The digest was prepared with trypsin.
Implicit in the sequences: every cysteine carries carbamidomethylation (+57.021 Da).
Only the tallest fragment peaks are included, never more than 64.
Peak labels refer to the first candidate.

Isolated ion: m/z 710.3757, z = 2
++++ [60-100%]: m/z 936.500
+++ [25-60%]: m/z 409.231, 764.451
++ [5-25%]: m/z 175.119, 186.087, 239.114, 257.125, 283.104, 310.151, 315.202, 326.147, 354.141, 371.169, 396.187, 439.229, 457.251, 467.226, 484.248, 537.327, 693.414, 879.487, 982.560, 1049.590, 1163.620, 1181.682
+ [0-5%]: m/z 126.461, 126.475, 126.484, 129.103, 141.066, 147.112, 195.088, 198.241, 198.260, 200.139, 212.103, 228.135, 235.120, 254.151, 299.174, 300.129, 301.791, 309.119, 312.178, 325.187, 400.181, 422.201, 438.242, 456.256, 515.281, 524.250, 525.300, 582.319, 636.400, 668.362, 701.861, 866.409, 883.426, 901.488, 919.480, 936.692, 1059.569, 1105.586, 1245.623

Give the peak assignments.
mz,ion
175.119,y1
312.178,y2
409.231,y3
537.327,y4
636.400,y5
693.414,y6
764.451,y7
879.487,y8
936.500,y9
1049.590,y10
525.300,y10++
1163.620,y11
582.319,y11++
186.087,b3
257.125,b4
371.169,b5
484.248,b6
883.426,b11
1245.623,b14
919.480,y9-NH3
239.114,b4-H2O
354.141,b5-NH3
467.226,b6-NH3
524.250,b7-NH3
866.409,b11-NH3
456.256,a6
701.861,parent-NH3++
200.139,NI-CO internal
228.135,NI internal
235.120,PH internal
299.174,ANI internal
400.181,NIGD internal

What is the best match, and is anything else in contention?
GGAANIGDAGVKPHR 99%

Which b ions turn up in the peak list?
b3, b4, b5, b6, b11 and b14.

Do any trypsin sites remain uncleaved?
None present.

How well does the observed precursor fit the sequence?
Against the calculated m/z of 710.3762, the error is -0.7 ppm.

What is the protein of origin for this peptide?
Uncharacterized protein (SMACR_08053, A0A8S8ZTF9), residues 47 to 61.